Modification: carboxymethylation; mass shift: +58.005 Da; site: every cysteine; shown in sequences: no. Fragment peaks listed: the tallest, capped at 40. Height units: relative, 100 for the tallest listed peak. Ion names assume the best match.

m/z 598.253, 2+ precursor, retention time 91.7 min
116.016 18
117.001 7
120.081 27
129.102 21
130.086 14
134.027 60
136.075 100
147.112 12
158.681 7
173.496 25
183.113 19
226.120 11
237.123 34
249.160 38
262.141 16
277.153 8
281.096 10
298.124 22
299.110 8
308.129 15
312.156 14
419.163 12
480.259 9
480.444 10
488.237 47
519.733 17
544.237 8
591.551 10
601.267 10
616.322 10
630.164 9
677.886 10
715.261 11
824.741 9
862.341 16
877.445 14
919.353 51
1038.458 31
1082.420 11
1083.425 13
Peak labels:
immonium F: 120.081
y1-H2O+: 129.102
y1-NH3+: 130.086
immonium Y: 136.075
y1+: 147.112
a2+: 249.160
b2+: 277.153
y2+: 308.129
y3-H2O+: 419.163
y5+: 715.261
y6+: 862.341
y7+: 919.353
y8+: 1082.420
y8+ isotope: 1083.425
Likeliest peptide: IYGFYDECK
P(correct): 99%
Mods: only the fixed ones; Calculated mass: 1194.4903 Da; Explained intensity: 44%; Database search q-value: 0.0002; Observed mass: 1194.491 Da

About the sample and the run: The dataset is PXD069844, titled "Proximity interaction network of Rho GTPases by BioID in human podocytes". The biological material was derived from Homo sapiens. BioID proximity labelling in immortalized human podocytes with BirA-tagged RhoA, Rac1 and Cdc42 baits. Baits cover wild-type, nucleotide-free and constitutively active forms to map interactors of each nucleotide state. Sample conditions: material: immortalized podocytes, streptavidin pulldown. Peptides were generated by digestion with trypsin. Recorded on Orbitrap Fusion.